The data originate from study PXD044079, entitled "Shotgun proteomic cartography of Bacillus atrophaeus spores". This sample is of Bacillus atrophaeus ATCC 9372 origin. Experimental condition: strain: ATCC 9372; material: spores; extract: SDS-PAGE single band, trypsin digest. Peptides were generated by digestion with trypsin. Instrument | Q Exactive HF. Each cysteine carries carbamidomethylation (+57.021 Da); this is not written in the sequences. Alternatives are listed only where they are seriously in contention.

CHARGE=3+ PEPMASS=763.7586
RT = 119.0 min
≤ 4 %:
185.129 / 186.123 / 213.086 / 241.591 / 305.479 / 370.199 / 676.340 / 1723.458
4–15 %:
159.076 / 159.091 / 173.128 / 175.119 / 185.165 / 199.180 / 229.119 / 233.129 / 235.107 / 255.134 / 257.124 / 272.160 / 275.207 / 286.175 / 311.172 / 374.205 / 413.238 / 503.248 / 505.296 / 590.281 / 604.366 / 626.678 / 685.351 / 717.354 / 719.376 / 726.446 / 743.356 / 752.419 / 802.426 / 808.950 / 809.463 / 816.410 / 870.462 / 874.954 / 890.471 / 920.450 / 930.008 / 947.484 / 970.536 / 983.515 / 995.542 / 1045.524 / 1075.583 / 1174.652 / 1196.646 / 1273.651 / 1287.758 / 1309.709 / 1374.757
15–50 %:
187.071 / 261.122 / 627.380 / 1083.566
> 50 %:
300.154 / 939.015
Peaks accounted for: 275.207: y2; 505.296: y4; 604.366: y5; 1075.583: y9; 1174.652: y10; 1287.758: y11; 1374.757: y12; 752.419: y13^2; 808.950: y14^2; 939.015: y16^2; 995.542: y17^2; 187.071: b2; 300.154: b3; 413.238: b4; 930.008: y16-H2O^2; 1196.646: b11-H2O; 159.076: a2; 272.160: a3; 185.129: int AL; 229.119: int DI; 233.129: int PY-CO; 261.122: int PY; 374.205: int IPY; 503.248: int PYIE; 590.281: int PYIES
Potential peptides: {"DALIPYIESIVKDIDVTEKK": 0.99}
Mods: none; Elemental formula: C104H173N23O34; Calculated monoisotopic mass: 2288.2515 Da; Precursor mass error: +1.1 ppm; Intensity explained: 63%; Backbone bonds with an ion: 12 of 19; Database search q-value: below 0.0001; Protein's organism: Bacillus atrophaeus; Residues the ladder does not order: D1-A2, P5-Y6, K12-D15, T17-E18